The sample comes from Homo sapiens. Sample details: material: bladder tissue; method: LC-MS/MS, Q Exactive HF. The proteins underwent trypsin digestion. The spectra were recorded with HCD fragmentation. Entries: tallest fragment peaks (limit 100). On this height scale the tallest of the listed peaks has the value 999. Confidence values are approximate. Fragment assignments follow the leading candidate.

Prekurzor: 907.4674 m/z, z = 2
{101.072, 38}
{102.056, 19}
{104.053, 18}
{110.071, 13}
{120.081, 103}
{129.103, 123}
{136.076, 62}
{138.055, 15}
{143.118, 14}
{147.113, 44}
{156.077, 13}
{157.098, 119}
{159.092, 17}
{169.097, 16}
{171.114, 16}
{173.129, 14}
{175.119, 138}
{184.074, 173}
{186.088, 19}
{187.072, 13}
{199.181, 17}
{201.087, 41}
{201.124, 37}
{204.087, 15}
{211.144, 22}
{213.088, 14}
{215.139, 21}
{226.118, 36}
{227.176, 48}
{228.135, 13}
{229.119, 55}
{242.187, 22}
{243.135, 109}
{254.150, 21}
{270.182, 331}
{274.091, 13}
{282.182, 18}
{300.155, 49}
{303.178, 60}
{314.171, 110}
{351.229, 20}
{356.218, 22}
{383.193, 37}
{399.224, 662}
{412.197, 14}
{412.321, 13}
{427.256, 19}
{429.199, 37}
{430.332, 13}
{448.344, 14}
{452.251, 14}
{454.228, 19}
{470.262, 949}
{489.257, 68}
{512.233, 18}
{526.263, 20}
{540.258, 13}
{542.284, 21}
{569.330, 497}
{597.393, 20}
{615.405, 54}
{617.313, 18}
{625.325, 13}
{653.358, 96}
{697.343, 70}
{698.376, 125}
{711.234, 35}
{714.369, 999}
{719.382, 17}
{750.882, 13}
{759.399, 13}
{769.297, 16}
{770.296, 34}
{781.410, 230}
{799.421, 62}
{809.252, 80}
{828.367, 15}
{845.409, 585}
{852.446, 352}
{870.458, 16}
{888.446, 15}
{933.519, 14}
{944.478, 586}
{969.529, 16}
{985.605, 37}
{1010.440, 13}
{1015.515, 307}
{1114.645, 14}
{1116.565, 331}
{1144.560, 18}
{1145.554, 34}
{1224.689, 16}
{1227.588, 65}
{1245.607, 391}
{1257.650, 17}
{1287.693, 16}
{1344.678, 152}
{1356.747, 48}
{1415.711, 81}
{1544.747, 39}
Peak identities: 101.072 -> Q immonium; 102.056 -> E immonium; 104.053 -> M immonium; 129.103 -> a1; 143.118 -> internal-AV-CO; 157.098 -> b1; 159.092 -> W immonium; 171.114 -> internal-AV; 175.119 -> y1; 201.087 -> internal-EA; 201.124 -> internal-VE-CO; 215.139 -> internal-IE-CO; 226.118 -> internal-PQ; 229.119 -> internal-VE; 242.187 -> a2; 243.135 -> internal-IE; 270.182 -> b2; 300.155 -> internal-EAV; 303.178 -> y2; 314.171 -> internal-IEA; 399.224 -> b3; 412.197 -> internal-PQW; 429.199 -> internal-EAVE; 452.251 -> b4-H2O; 470.262 -> b4; 489.257 -> y3; 540.258 -> internal-PQWQ; 569.330 -> b5; 617.313 -> y4; 697.343 -> y5-NH3; 698.376 -> b6; 714.369 -> y5; 781.410 -> b7-H2O; 799.421 -> b7; 845.409 -> y6; 852.446 -> b8-H2O; 870.458 -> b8; 944.478 -> y7; 969.529 -> b9; 1015.515 -> y8; 1116.565 -> y9; 1227.588 -> y10-H2O; 1245.607 -> y10; 1344.678 -> y11; 1415.711 -> y12; 1544.747 -> y13
Possible peptides:
* [Carbamyl]-LIEAVETAVMPQWQR	0.99
Chemical formula: C80H128N22O24S
Explained intensity: 84%
Bond coverage: 14 of 14
From protein: Alanine--tRNA ligase, mitochondrial (AARS2, Q5JTZ9)
Location: 827-841
Observed mass: 1812.920 Da